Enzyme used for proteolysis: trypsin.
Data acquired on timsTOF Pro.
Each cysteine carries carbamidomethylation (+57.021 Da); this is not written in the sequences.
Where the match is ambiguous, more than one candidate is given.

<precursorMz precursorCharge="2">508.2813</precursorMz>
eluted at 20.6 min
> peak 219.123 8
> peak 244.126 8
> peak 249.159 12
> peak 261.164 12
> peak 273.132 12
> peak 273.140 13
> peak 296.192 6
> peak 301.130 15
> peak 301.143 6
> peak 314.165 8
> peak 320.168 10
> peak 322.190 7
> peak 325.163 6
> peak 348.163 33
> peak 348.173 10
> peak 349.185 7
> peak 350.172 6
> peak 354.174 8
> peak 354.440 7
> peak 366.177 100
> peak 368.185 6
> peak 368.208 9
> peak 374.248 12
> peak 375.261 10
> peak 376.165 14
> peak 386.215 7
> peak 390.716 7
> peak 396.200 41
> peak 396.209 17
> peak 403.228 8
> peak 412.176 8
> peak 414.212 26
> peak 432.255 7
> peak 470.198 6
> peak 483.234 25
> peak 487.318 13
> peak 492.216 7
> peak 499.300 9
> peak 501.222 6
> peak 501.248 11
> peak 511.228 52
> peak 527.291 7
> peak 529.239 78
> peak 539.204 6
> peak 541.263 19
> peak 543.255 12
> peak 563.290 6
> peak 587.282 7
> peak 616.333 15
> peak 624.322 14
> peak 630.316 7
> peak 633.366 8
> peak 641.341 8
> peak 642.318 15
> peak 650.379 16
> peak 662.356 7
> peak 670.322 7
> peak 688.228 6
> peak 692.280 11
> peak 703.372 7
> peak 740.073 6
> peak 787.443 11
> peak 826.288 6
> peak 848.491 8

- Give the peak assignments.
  [(244.13, "y2-NH3"), (348.16, "b3-H2O"), (366.18, "b3"), (414.21, "internal HYL"), (487.32, "y4"), (511.23, "b4-H2O"), (527.29, "internal HYLL"), (529.24, "b4"), (624.32, "b5-H2O"), (633.37, "y5-NH3"), (642.32, "b5"), (650.38, "y5"), (787.44, "y6")]

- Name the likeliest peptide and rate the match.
  EVHYLLNK
How sure: very likely, 95%

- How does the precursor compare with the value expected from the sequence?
  The error is -1.8 ppm, given a calculated m/z of 508.2822.